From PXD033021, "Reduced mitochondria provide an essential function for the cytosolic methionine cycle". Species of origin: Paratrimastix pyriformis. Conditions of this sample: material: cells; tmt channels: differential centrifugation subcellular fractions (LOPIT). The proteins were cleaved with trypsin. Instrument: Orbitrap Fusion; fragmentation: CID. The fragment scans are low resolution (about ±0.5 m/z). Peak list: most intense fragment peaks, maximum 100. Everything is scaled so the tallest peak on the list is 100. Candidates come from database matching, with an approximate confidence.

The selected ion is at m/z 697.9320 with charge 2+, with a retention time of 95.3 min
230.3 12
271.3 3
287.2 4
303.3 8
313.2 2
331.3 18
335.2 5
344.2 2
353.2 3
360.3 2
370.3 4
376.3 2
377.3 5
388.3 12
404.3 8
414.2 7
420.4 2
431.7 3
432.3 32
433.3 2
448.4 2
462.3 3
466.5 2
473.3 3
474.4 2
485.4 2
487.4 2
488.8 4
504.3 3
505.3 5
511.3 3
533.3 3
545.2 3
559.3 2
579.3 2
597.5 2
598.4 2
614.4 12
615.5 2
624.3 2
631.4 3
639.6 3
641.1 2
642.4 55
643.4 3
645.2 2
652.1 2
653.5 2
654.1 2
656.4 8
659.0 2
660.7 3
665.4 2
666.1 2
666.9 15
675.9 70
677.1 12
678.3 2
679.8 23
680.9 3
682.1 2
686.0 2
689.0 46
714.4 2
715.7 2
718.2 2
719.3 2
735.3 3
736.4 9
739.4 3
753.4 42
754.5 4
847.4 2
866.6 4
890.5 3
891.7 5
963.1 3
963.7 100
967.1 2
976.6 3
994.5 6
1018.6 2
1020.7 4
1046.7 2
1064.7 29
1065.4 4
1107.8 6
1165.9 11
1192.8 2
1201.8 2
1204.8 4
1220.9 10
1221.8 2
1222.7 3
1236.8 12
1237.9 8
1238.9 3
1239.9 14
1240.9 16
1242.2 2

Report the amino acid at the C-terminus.
Arginine, symbol R.

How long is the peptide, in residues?
The peptide is 11 residues long.

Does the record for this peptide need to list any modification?
The answer is yes: a TMT 6/10/11-plex tag on the N-terminus.

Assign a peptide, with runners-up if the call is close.
[TMT6plex]-TTPLPPGTILR
P(correct): 99%

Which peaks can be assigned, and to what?
303.3: a1, 331.3: b1, 404.3: a2, 414.2: b2-18, 432.3: b2, 433.3: b2 iso1, 511.3: b3-18, 614.4: a4, 642.4: b4, 643.4: b4 iso1, 656.4: y6, 689.0: precursor-18^2, 736.4: y7-17, 739.4: b5, 753.4: y7, 754.5: y7 iso1, 866.6: y8, 963.7: y9, 976.6: b8-18, 994.5: b8, 1064.7: y10, 1107.8: b9, 1220.9: b10, 1221.8: b10 iso1

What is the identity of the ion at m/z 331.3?
Ion b1 is the peak at m/z 331.3: the first residue (T), charge 1+.